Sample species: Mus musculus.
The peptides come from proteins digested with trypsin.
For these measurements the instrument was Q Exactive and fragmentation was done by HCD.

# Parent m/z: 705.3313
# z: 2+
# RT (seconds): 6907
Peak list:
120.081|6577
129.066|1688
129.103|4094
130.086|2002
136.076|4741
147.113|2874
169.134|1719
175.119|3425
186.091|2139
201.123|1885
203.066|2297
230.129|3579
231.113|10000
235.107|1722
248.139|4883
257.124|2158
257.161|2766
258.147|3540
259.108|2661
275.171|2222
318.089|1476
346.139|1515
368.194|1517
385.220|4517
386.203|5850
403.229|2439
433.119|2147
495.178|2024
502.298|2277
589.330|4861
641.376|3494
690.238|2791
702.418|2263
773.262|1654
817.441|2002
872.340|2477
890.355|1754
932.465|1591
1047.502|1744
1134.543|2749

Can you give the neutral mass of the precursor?
(m/z − 1.00728) × 2 = 1408.648 Da.

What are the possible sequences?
{"QFSDDDLSVQQK": "99%"}

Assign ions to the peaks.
{"imm. F": 120.081, "y1-H2O": 129.103, "y1-NH3": 130.086, "y1": 147.113, "int LS": 201.123, "int SD": 203.066, "int FS": 235.107, "a2": 248.139, "int QQ": 257.124, "y2-H2O": 257.161, "y2-NH3": 258.147, "b2-NH3": 259.108, "y2": 275.171, "b3-NH3": 346.139, "y3-H2O": 385.220, "y3-NH3": 386.203, "y3": 403.229, "int SDDD": 433.119, "y4": 502.298, "y5": 589.330, "b6-H2O": 690.238, "y6": 702.418, "y7": 817.441, "b8-H2O": 890.355, "y8": 932.465, "y9": 1047.502, "y10": 1134.543}

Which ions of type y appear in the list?
y1, y2, y3, y4, y5, y6, y7, y8, y9 and y10.

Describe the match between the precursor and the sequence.
Theoretical m/z 705.3308; mass error +0.7 ppm.

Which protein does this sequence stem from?
Svs2 protein (Semg1, Q3B802), residues 297 to 308 (not unique: other genes encoding it, 1).

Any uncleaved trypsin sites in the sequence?
No site was missed.